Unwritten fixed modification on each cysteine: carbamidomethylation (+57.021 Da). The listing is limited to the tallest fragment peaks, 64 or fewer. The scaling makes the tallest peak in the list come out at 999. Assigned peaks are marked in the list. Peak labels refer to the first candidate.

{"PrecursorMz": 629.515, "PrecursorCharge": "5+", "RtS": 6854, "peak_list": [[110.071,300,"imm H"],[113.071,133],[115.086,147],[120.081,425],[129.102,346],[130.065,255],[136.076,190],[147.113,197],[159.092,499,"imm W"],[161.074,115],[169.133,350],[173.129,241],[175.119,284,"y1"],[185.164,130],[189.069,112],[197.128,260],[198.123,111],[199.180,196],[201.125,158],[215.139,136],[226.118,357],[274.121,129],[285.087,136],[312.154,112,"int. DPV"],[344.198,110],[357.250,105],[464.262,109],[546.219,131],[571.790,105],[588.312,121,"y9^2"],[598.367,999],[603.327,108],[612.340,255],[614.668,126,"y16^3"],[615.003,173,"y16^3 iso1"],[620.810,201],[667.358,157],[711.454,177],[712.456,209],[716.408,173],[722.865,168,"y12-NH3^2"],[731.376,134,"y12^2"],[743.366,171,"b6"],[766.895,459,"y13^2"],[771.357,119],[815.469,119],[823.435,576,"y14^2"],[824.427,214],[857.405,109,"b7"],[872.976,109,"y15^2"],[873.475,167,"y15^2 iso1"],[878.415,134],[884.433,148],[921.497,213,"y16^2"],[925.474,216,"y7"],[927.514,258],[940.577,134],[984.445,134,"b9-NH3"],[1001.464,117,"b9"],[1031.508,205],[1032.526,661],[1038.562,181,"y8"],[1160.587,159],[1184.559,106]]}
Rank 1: TNREELNGSWDPVLAQASHLEELEHLR
Certainty: 0.99
Other contenders: none
Mods: none; Elemental formula: C135H211N41O46; Calculated monoisotopic mass: 3142.5432 Da; Share of listed intensity explained: 32%; Backbone bonds with an ion: 12 of 26; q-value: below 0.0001; Taxon: Mus musculus; Precursor neutral mass: 3142.539 Da; Order taken from the database: T1-L6, G8-S9, W10-D11, Q16-S18, E21-L26

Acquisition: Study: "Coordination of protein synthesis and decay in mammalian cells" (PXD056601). The sample comes from Mus musculus. FASP digestion (TCEP reduction, iodoacetamide alkylation, trypsin/LysC), C18 StageTip desalting; nanoLC on 50 cm C18 column, 150 min gradient, Orbitrap Exploris 480, data-dependent HCD acquisition, label-free quantification. The peptides come from proteins digested with trypsin. Peptides were fragmented with HCD and the spectra were recorded on Orbitrap Exploris 480.